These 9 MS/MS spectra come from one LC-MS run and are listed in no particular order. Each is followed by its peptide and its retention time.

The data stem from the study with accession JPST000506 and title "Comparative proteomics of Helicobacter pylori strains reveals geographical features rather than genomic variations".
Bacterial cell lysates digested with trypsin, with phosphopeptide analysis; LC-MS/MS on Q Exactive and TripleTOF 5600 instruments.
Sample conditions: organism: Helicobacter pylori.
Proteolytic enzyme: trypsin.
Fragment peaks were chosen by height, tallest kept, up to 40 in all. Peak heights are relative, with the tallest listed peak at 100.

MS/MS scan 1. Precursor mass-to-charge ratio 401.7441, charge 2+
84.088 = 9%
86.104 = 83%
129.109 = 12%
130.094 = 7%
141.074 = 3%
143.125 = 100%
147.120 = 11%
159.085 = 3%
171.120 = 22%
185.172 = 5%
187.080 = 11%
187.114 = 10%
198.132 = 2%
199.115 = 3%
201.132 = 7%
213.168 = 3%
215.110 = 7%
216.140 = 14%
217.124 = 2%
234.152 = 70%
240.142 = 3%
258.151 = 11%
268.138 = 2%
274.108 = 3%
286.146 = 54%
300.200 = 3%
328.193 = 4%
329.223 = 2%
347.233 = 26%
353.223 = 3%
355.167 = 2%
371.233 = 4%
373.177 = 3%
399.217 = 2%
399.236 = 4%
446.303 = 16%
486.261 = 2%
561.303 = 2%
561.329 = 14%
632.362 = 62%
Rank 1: GLADVISK [98%]
Fragment ions: 329.223 y3-H2O, 347.233 y3, 446.303 y4, 561.329 y5, 632.362 y6
RT: 80.8 min

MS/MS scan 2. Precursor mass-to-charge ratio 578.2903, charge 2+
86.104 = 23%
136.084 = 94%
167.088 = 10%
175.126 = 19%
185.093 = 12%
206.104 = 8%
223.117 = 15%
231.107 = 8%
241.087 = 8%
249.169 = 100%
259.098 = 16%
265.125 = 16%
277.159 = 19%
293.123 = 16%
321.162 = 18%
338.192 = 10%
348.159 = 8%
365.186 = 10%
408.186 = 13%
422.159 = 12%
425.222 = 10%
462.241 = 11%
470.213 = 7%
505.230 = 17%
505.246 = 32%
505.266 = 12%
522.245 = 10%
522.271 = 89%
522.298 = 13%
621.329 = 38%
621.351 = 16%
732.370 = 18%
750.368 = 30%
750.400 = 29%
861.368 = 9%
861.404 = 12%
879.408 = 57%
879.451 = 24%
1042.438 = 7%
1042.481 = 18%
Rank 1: LYEEVPSYR [99%]
Fragment ions: 277.159 b2, 321.162 y2-NH3, 408.186 y3-NH3, 425.222 y3, 505.246 y4-NH3, 522.271 y4, 621.329 y5, 732.370 y6-H2O, 750.368 y6, 861.404 y7-H2O, 879.408 y7, 1042.481 y8
RT: 95.3 min

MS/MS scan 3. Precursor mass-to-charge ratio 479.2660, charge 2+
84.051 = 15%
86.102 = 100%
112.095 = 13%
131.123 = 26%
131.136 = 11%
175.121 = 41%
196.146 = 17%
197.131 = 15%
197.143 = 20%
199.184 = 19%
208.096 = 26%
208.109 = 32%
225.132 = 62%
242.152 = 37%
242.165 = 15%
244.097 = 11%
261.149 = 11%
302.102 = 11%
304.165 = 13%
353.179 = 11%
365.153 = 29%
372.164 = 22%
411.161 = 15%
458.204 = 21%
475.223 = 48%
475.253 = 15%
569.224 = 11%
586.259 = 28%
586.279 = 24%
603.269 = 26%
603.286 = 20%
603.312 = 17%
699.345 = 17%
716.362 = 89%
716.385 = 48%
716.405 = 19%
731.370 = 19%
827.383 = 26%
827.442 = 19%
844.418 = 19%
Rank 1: LQLQGNER [99%]
Fragment ions: 175.121 y1, 242.152 b2, 304.165 y2, 458.204 y4-NH3, 475.223 y4, 586.259 y5-NH3, 603.286 y5, 699.345 y6-NH3, 716.362 y6, 844.418 y7
RT: 5.6 min

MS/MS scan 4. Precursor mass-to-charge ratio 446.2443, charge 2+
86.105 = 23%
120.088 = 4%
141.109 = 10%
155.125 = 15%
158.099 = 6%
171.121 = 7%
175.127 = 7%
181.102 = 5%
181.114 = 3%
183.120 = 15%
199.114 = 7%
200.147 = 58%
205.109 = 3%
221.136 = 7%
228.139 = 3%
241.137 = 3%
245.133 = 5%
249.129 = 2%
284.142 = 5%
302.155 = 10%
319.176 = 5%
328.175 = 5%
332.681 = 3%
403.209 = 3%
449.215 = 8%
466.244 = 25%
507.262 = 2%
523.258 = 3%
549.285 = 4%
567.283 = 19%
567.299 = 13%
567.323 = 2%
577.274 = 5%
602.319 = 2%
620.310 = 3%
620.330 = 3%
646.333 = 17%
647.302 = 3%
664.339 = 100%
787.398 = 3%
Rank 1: NIPTFGSR [99%]
Fragment ions: 284.142 y5++, 319.176 y3, 449.215 y4-NH3, 466.244 y4, 549.285 y5-H2O, 567.283 y5, 646.333 y6-H2O, 647.302 y6-NH3, 664.339 y6
RT: 75.6 min

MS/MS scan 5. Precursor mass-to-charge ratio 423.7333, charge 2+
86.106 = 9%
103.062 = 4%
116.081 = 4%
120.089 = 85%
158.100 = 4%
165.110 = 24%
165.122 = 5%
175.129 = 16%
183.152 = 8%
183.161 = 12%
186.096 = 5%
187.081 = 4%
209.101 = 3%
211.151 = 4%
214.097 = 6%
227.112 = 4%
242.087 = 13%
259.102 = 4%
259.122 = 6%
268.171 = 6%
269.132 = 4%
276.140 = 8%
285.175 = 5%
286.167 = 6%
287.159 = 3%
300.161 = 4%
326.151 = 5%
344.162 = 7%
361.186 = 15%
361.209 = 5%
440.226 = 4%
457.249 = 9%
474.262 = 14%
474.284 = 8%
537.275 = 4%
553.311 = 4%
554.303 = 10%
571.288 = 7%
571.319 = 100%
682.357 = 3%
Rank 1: FQPLGER [95%]
Fragment ions: 286.167 y5++, 344.162 y3-NH3, 361.186 y3, 457.249 y4-NH3, 474.262 y4, 553.311 y5-H2O, 554.303 y5-NH3, 571.319 y5, 682.357 y6-NH3
RT: 46.4 min

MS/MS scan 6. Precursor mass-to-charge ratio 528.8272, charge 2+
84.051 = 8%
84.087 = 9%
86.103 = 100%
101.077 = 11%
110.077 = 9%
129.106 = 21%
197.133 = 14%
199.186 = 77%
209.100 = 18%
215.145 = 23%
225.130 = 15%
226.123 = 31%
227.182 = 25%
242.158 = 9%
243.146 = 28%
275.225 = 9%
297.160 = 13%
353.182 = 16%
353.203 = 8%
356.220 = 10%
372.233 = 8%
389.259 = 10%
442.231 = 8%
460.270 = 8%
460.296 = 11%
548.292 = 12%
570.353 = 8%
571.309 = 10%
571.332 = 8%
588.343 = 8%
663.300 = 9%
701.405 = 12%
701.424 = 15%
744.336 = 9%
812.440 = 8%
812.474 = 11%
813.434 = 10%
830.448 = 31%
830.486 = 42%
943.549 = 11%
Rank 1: IIELQANKK [99%]
Fragment ions: 356.220 b3, 460.296 y4, 571.309 y5-NH3, 588.343 y5, 701.424 y6, 812.474 y7-H2O, 813.434 y7-NH3, 830.486 y7, 943.549 y8
RT: 13.0 min

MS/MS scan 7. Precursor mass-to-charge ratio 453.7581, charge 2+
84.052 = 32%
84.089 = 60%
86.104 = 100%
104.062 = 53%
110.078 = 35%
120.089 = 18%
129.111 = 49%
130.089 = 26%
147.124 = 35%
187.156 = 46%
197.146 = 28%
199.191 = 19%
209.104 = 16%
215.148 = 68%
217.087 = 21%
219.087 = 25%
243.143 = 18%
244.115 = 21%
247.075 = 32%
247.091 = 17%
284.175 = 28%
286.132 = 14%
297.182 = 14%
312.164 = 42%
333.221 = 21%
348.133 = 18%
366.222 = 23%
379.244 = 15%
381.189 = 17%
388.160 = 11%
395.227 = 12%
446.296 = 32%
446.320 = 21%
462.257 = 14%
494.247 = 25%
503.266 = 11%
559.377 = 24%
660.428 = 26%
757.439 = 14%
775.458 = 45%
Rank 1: MDTILSVK [99%]
Fragment ions: 247.075 b2, 446.296 y4, 559.377 y5, 660.428 y6, 757.439 y7-H2O, 775.458 y7
RT: 109.3 min

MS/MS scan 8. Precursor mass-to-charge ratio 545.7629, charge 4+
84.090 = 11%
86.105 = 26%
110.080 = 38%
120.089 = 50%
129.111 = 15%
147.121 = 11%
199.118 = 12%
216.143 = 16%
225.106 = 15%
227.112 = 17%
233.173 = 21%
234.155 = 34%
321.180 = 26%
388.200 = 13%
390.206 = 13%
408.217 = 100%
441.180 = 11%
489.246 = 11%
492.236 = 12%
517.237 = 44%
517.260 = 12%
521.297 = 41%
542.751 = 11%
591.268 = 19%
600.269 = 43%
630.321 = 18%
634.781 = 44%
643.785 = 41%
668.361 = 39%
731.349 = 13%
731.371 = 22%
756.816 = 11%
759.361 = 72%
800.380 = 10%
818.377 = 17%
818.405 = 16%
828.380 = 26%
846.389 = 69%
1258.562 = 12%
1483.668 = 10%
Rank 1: RSSGELESHTDSPEFISSSK [99%]
Fragment ions: 216.143 a2, 227.112 b2-NH3, 321.180 y3, 388.200 b4, 390.206 y7-H2O++, 492.236 b9++, 517.237 b5, 521.297 y5, 542.751 b10++, 591.268 b11-H2O++, 600.269 b11++, 630.321 b6, 634.781 b12-H2O++, 643.785 b12++, 668.361 y6, 731.371 a7, 759.361 b7, 818.405 a8, 828.380 b8-H2O, 846.389 b8
RT: 63.8 min

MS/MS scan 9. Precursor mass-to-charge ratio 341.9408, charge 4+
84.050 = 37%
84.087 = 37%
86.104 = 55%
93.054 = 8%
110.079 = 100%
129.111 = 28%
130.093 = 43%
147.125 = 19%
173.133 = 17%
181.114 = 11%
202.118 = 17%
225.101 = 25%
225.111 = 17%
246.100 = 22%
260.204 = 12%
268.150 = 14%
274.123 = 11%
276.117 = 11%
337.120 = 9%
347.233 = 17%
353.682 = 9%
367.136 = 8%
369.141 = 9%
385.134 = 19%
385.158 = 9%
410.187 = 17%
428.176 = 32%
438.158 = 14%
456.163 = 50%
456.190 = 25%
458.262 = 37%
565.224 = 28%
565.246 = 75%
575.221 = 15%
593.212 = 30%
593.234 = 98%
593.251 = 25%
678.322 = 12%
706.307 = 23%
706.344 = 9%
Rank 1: HSC(cam)AHLLAQSLK [99%]
Fragment ions: 225.101 b2, 260.204 y2, 347.233 y3, 369.141 internal C(cam)AH, 385.134 b3, 438.158 b4-H2O, 458.262 y4-NH3, 575.221 b5-H2O, 593.234 b5
RT: 34.1 min